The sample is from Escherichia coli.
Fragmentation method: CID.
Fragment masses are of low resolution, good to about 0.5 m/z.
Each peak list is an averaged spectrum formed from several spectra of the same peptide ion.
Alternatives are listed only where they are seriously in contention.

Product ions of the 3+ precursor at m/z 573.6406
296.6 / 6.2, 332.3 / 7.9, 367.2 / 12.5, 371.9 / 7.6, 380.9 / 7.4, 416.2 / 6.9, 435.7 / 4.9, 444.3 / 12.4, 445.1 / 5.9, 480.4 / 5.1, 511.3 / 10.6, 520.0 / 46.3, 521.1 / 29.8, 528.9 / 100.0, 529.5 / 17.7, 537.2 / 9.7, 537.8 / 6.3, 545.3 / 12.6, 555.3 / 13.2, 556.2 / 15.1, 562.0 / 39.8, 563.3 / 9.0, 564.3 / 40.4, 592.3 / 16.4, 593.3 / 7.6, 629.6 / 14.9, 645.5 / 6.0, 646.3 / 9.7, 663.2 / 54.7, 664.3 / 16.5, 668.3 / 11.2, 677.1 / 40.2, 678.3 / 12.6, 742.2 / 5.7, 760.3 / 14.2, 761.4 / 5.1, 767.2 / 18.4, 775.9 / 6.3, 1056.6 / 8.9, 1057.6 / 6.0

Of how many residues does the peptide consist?
It contains 17 residues.

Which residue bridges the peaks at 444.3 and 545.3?
The interval measures 101.0 and matches threonine (T), residue mass 101.0.

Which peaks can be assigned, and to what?
  444.3 y4+
  545.3 y5+ +T
  646.3 y6+ +T
  1056.6 y10+
  528.9 y10++
  564.3 y11++ +A
  677.1 y13++ +PQ
  775.9 y15++ +PT
  367.2 b4+
  592.3 b6+ +PQ
  663.2 b7+ +A
  416.2 b9++ +PA
  537.2 b11++ +QN
  435.7 y8-H2O++
  520.0 y10-H2O++
  555.3 y11-H2O++
  668.3 y13-NH3++ or y13-H2O++
  760.3 y7+ or b8+
  593.3 b6+ iso1
  664.3 b7+ iso1
  1057.6 y10+ iso1

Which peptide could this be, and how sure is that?
1. PAPTPQAPAQNTTPVTK, 99%